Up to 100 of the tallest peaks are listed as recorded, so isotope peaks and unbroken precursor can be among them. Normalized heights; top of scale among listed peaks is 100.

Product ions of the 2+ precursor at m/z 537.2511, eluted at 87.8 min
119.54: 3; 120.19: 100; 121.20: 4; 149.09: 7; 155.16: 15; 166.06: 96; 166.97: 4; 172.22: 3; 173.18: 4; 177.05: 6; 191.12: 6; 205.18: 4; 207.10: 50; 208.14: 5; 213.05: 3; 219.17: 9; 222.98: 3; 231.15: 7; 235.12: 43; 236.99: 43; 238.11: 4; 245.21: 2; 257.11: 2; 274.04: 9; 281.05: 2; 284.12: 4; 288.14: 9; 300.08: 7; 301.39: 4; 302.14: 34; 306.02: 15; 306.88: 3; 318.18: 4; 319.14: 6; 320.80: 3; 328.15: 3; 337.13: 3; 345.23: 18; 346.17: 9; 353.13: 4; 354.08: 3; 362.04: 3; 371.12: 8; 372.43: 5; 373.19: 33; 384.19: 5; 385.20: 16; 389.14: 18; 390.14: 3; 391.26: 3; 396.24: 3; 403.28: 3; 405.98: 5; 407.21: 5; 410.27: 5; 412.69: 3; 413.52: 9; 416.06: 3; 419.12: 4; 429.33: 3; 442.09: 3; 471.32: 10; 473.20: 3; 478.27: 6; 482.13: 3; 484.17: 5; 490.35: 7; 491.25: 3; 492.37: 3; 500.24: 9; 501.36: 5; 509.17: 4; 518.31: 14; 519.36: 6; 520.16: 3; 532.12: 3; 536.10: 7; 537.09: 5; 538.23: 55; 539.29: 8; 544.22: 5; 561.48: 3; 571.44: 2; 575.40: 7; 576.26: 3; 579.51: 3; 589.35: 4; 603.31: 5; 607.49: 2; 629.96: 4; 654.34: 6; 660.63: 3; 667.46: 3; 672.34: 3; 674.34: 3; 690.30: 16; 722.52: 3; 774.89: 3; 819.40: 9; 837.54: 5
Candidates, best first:
1. SFATEPGFAF (high)
PTMs: none | Molecular formula: C52H68N10O15 | Calculated mass: 1072.4866 Da | Precursor mass error: +1.0 ppm | Share of listed intensity explained: 46% | Cleavages seen: 6 of 9
Ions assigned:
120.19: immonium F
166.06: y1
207.10: a2
219.17: y2-H2O
235.12: b2
236.99: y2
288.14: b3-H2O
306.02: b3
384.19: y3
389.14: b4-H2O
390.14: b4-H2O 13C
407.21: b4
518.31: b5-H2O
519.36: b5-H2O 13C
672.34: b7-H2O
690.30: b7
819.40: b8-H2O

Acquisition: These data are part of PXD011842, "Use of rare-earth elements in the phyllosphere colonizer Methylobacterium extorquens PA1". The sample was obtained from Methylorubrum extorquens PA1. Conditions of this sample: strain: PA1; material: bacterial cells. Digest: trypsin. Instrument: Orbitrap Fusion, HCD. Expect fragment mass errors of up to 0.5 m/z.